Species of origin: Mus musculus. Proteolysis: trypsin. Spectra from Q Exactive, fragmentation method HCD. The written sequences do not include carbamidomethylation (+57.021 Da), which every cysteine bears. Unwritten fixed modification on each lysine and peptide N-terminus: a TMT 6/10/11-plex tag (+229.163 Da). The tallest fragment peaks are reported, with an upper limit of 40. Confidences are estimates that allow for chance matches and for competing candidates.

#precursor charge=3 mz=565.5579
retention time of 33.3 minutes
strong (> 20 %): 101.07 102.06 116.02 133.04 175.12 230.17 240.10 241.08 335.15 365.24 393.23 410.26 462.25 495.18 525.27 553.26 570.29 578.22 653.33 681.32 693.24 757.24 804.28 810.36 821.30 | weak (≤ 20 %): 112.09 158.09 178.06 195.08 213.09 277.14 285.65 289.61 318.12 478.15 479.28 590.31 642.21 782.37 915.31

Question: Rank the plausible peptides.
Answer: YCQEQDM[Oxidation]CCR
Certainty: 99%

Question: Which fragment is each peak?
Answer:
imm Q	101.07
imm E	102.06
imm R-NH3	112.09
imm C(cam)	133.04
y1-NH3+	158.09
y1+	175.12
tag ion	230.17
y2-NH3+	318.12
y2+	335.15
a1+	365.24
b1+	393.23
y3-NH3+	478.15
y3+	495.18
a2+	525.27
b2+	553.26
y4-CH4SO+	578.22
y4+	642.21
a3+	653.33
b3+	681.32
y5-CH4SO+	693.24
y5+	757.24
a4+	782.37
b4+	810.36
y6-CH4SO+	821.30

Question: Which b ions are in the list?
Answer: b1, b2, b3 and b4.

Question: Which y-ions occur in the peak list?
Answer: y1, y2, y3, y4 and y5.